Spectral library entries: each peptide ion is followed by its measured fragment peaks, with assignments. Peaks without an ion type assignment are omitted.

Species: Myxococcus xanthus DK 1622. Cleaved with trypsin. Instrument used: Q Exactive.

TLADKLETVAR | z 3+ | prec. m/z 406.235
816.490,3 y7+
688.399,31 y6+
575.315,31 y5+
501.784,17 y9++
492.777,3 y9-H2O++
466.264,4 y8++
446.272,15 y4+
428.249,6 int(LADK)
408.750,10 y7++
400.241,3 y7-NH3++
345.225,5 y3+
315.166,3 int(ADK)
246.155,4 y2+
244.130,8 int(DK)
215.139,12 b2+
201.123,6 int(TV)
197.128,3 b2-H2O+
187.144,100 a2+
187.071,4 int(AD)
185.128,3 int(LA)
175.119,22 y1+
173.128,3 int(TV-CO)
171.113,5 int(VA)
158.092,4 y1-NH3+
157.133,4 int(LA-CO)
143.118,9 int(VA-CO)
86.097,88 Imm-L/I
Est. probability: 99%

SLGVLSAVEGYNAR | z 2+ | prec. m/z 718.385
1235.636,20 y12+
1079.547,82 y10+
966.464,100 y9+
879.431,35 y8+
808.394,40 y7+
709.324,37 y6+
580.283,41 y5+
470.298,7 b5+
357.213,30 b4+
339.203,17 b4-H2O+
329.218,38 a4+
270.181,10 int(LGV)
258.145,92 b3+
240.134,9 b3-H2O+
201.123,54 b2+
175.119,35 y1+
173.128,61 a2+
158.092,7 y1-NH3+
136.076,35 Imm-Y
Est. probability: 90%

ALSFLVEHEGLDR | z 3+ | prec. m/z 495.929
1067.549,7 y9+
954.465,23 y8+
855.393,30 y7+
837.379,4 y7-H2O+
726.353,24 y6+
656.328,5 b12++
651.326,10 y11++
607.812,6 y10++
589.293,18 y5+
534.277,17 y9++
477.736,14 y8++
460.254,16 y4+
428.203,6 y7++
419.196,7 y7-H2O++
363.680,16 y6++
348.192,22 int(LSF)
267.108,9 int(EH)
261.160,7 int(FL)
254.151,3 b3-H2O+
244.165,4 a3+
235.108,61 int(SF)
233.165,7 int(FL-CO)
213.160,6 int(LV)
207.113,43 int(SF-CO)
201.124,6 int(LS)
185.165,11 int(LV-CO)
185.129,30 b2+
175.119,35 y1+
173.129,5 int(LS-CO)
171.113,6 int(GL)
157.134,100 a2+
143.118,10 int(GL-CO)
120.081,44 Imm-F
110.072,30 Imm-H
Est. probability: 99%

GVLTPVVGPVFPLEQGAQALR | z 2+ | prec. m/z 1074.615
1778.000,45 y17+
1581.866,25 y15+
1482.808,100 y14+
1425.784,51 y13+
1229.661,21 y11+
1082.596,45 y10+
889.505,17 y17++
872.462,3 y8+
743.415,11 y7+
741.911,4 y14++
723.440,3 b8+
666.414,7 b7+
648.407,7 b7-H2O+
615.348,3 y6+
567.349,3 b6+
549.340,14 b6-H2O+
487.255,3 int(FPLE)
450.273,3 b5-H2O+
401.221,3 int(GPVF)
371.230,29 b4+
353.218,27 b4-H2O+
298.176,8 int(TPV)
296.197,22 int(PVV)
270.181,21 b3+
254.150,12 int(VGP)
215.140,19 int(LT)
211.143,3 int(PL)
199.107,3 int(TP)
197.129,31 int(PV)
187.144,8 int(LT-CO)
185.129,3 int(AL)
183.150,3 int(PL-CO)
175.119,14 y1+
169.133,20 int(PV-CO)
157.098,7 b2+
Est. probability: 99%

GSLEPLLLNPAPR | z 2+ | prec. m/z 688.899
1119.655,8 y10+
990.608,100 y9+
893.554,10 y8+
780.474,20 y7+
667.387,27 y6+
554.305,26 y5+
551.356,2 int(PLLLN)
537.277,2 y5-NH3+
495.810,19 y9++
440.261,25 y4+
437.310,2 int(PLLL)
423.232,1 y4-NH3+
387.187,5 b4+
369.177,5 b4-H2O+
359.193,8 a4+
343.209,2 y3+
341.221,1 int(LLN)
324.228,11 int(PLL)
272.172,7 y2+
258.145,16 b3+
255.146,1 y2-NH3+
243.134,18 int(LE)
240.134,47 b3-H2O+
230.149,2 a3+
215.139,4 int(LE-CO)
211.144,19 int(PL)
201.124,1 int(SL)
183.149,16 int(PL-CO)
175.119,2 y1+
173.128,2 int(SL-CO)
145.061,1 b2+
102.056,1 Imm-E
Est. probability: 99%